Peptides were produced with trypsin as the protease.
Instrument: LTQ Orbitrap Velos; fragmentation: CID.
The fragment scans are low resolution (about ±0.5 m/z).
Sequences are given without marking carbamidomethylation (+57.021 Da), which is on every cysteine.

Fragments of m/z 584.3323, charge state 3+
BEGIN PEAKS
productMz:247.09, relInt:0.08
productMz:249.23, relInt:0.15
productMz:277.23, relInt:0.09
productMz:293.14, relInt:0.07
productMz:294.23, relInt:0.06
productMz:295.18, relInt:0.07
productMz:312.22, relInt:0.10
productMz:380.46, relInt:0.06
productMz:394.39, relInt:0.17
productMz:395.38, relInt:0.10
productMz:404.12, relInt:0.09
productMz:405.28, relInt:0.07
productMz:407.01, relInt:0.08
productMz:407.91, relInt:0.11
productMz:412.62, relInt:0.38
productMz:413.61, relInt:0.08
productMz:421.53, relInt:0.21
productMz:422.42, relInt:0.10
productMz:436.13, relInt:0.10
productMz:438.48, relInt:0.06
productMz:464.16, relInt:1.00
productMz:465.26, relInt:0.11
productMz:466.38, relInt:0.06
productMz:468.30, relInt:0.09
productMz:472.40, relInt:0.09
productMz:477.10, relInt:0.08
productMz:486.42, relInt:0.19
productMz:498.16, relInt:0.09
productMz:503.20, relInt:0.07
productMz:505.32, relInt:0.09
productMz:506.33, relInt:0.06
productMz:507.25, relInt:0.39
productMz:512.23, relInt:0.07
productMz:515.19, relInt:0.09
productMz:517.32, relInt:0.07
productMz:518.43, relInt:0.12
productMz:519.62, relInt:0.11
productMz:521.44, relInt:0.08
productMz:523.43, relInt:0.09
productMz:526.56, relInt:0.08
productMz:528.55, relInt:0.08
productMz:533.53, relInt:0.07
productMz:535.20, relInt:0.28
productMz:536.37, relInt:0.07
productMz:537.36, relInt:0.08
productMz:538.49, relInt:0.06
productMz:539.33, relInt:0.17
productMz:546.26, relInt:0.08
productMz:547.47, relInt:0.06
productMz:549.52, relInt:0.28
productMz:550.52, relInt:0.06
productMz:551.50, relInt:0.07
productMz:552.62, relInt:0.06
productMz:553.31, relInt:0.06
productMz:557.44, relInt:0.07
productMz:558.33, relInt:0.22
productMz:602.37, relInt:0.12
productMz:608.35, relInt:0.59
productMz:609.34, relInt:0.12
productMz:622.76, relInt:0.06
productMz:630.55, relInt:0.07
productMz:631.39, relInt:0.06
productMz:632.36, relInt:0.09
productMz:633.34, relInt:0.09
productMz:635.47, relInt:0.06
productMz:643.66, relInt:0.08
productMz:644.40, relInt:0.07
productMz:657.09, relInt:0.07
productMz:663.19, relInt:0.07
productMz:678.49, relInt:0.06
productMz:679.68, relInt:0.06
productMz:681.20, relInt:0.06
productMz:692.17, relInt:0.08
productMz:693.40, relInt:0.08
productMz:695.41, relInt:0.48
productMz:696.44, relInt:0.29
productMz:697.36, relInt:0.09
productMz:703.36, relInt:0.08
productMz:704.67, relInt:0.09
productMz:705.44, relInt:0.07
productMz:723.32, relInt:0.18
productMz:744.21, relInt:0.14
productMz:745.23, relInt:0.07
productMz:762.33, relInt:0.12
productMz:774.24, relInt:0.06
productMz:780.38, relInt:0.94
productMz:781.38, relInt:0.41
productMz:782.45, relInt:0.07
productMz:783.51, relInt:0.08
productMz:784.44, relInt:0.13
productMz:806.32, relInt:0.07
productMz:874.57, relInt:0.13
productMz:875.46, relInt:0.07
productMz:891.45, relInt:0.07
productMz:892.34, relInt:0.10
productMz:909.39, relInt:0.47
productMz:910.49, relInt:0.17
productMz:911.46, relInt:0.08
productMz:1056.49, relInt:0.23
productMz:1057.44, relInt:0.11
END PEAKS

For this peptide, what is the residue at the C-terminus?
Residue: arginine (R).

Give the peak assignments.
295.18 [y2] | 507.25 [y4] | 608.35 [y5] | 723.32 [y6] | 780.38 [y7] | 909.39 [y8] | 1056.49 [y9] | 644.40 [y11^2+] | 464.16 [b4] | 695.41 [b6] | 622.76 [b11^2+] | 762.33 [y7-18] | 891.45 [y8-18] | 247.09 [b2-17] | 546.26 [b5-17] | 412.62 [b7-18^2+] | 486.42 [b8^2+ or b13^3+] | 465.26 [b4 iso1] | 609.34 [y5 iso1] | 781.38 [y7 iso1] | 910.49 [y8 iso1] | 1057.44 [y9 iso1]

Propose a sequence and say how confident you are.
TR[Label:13C(6)]AEVK[Label:2H(4)]FEGDTLVNR[Label:13C(6)] (0.99)

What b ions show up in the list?
b4, b6 and b11.

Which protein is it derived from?
Green fluorescent protein (GFP, P42212, Aequorea victoria), residues 108 to 122.

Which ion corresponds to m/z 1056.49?
What appears at m/z 1056.49 is y9, namely the last 9 residues (FEGDTLVNR), charge 1+.

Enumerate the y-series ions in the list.
y2, y4, y5, y6, y7, y8, y9 and y11.